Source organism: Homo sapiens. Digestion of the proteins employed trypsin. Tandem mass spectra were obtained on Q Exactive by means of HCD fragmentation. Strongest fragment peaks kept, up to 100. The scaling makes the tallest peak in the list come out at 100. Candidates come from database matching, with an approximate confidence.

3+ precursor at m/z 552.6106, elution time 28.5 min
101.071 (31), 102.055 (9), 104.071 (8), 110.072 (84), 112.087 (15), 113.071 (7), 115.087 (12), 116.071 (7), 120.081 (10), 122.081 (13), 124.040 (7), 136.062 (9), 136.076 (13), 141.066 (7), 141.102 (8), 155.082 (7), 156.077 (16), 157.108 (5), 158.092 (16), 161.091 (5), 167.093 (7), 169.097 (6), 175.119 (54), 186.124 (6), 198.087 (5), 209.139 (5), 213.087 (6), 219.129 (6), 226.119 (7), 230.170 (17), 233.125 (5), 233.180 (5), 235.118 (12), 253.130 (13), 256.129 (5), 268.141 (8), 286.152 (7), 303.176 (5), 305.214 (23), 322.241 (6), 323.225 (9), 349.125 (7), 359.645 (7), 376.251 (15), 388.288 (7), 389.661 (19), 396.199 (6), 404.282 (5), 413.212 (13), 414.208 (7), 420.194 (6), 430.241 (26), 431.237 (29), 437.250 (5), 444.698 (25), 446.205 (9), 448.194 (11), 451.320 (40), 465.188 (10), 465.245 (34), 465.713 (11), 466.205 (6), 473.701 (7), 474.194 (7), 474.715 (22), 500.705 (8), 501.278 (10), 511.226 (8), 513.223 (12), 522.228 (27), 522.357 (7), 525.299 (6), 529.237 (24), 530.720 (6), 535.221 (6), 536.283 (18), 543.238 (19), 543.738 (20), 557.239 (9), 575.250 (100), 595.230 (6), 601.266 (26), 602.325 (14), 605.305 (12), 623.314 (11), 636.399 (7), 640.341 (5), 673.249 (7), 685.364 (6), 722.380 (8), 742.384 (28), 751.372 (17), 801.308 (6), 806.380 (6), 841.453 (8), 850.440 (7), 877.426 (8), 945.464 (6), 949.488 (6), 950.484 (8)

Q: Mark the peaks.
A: {"y1+": 175.119, "b1+": 465.245, "immonium Q": 101.071, "y8-CH4SO+": 742.384, "y4+": 430.241, "whole tag": 305.214, "b2+": 536.283, "b4+": 751.372, "y1-NH3+": 158.092, "immonium R-NH3": 112.087, "y6+": 602.325, "y4-NH3+": 413.212, "b3-H2O+": 605.305, "b3+": 623.314, "y5+": 501.278, "y9-CH4SO+": 841.453, "b5+": 850.440, "y7-CH4SO+": 685.364, "y8+": 806.380, "y1-H2O+": 157.108, "a1+": 437.250}

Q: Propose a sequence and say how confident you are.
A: [+304.2071]-C[+57.0215]ASQVGM[+15.9949]TAPGTR (high, 99%)

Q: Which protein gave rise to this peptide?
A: Calponin-2 (CNN2, Q99439), residues 215 to 227.